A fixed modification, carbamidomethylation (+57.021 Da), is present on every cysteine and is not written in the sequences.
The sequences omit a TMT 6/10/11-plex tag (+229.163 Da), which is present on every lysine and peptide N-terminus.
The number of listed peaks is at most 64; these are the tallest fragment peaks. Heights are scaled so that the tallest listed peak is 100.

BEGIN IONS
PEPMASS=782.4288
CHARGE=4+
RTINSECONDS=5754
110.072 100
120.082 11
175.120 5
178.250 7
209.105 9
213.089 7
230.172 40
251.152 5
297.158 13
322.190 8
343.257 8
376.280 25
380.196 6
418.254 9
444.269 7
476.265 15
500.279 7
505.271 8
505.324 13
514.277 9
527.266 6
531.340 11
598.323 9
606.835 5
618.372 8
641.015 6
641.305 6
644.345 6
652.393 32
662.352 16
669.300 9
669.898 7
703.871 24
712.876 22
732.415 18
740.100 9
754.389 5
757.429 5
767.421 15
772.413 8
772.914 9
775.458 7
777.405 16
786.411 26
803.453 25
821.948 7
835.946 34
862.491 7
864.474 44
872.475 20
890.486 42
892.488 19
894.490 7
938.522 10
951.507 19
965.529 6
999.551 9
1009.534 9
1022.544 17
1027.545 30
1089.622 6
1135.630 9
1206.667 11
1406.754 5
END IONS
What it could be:
#1 STISNASHPAQTFVLHALASPDFEK, probability 0.99
Mods: only the fixed ones; Precursor error: +9.9 ppm; Share of listed intensity explained: 82%; Bonds covered: 22 of 24; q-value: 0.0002; Protein match: Aminotransferase class I and II (Dhaf_2948, B8FYP8); Residues the ladder does not order: S1-T2, P9-A10
Fragment ions: 110.07 is immonium H | 864.47 is y5 | 890.49 is b7 | 230.17 is tag ion | 835.95 is b14^2+ | 652.39 is y3 | 1027.55 is b8 | 786.41 is b13^2+ | 376.28 is y1 | 803.45 is b6 | 703.87 is b12-18^2+ | 712.88 is b12^2+ | 872.48 is b7-18 | 951.51 is y6 | 892.49 is b15^2+ | 732.42 is b5 | 1022.54 is y7 | 777.41 is b13-18^2+ | 662.35 is b11^2+ | 767.42 is y4 | 297.16 is internal-PAQ | 505.32 is y2 | 1206.67 is y9 | 531.34 is b3 | 120.08 is immonium F | 209.11 is internal-HA | 1009.53 is b8-18 | 1135.63 is y8 | 418.25 is b2 | 514.28 is b8^2+ | 999.55 is a8 | 598.32 is b10^2+ | 505.27 is b8-18^2+ | 618.37 is b4 | 322.19 is internal-LHA | 862.49 is a7 | 775.46 is a6 | 213.09 is internal-PD | 644.35 is internal-PAQTFV | 641.02 is b16^3+ | 251.15 is internal-LH

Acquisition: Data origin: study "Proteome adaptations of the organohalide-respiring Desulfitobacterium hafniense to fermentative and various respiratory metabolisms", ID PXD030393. The biological material was derived from Desulfitobacterium hafniense DCB-2. Recorded for this sample: strain: DCB-2; material: cells; extract: OFF-Gel peptide fraction; fraction: 07. The digesting enzyme was trypsin. The fragmentation method was HCD, and the measurements were made on Orbitrap Fusion Lumos.